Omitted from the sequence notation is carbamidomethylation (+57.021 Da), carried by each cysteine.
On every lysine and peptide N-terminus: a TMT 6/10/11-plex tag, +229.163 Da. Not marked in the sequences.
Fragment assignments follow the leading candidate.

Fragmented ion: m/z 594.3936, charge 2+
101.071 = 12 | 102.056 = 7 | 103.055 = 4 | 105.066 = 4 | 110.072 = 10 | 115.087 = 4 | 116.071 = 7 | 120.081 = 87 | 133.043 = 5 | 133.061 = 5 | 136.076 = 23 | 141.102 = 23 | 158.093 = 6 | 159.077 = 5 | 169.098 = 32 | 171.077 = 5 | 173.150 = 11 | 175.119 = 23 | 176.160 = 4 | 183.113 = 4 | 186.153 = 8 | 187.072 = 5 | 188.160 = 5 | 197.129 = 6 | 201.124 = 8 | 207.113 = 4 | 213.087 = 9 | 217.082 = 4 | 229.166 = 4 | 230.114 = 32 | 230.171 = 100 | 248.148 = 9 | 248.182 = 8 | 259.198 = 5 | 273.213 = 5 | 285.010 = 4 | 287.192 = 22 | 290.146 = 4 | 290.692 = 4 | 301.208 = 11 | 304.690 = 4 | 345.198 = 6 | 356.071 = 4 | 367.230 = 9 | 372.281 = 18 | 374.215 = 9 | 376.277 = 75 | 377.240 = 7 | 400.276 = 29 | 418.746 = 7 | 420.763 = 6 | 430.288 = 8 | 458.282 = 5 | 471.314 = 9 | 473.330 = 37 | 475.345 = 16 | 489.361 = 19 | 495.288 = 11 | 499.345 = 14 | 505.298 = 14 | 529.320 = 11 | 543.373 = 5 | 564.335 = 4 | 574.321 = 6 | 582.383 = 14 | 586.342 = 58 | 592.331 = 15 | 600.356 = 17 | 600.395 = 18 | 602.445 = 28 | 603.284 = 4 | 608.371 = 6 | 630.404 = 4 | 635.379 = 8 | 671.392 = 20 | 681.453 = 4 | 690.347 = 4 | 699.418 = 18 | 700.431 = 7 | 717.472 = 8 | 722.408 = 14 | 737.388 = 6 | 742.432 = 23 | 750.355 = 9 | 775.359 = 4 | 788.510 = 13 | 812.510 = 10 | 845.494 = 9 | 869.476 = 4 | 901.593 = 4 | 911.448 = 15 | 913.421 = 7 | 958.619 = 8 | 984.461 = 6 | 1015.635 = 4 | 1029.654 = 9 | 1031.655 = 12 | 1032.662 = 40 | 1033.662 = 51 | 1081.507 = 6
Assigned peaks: y1 +K at 376.277, y2 +L at 489.361, y3 +I at 602.445, y4 +D at 717.472, y5 +A at 788.510, y6 +I at 901.593, b1 +G at 287.192, b2 +I at 400.276, b3 +A at 471.314, b4 +D at 586.342, b5 +I at 699.418, b6 +L at 812.510, a1 at 259.198, a2 at 372.281, whole tag at 230.171
Peptide: GIADILK - 75%; else GLADLLK - 10%; else GLADILK - 10%
The I/L forms fit the peaks equally well.

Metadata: The protein sample was treated with trypsin for digestion. Fragmentation by HCD; spectra measured on Q Exactive.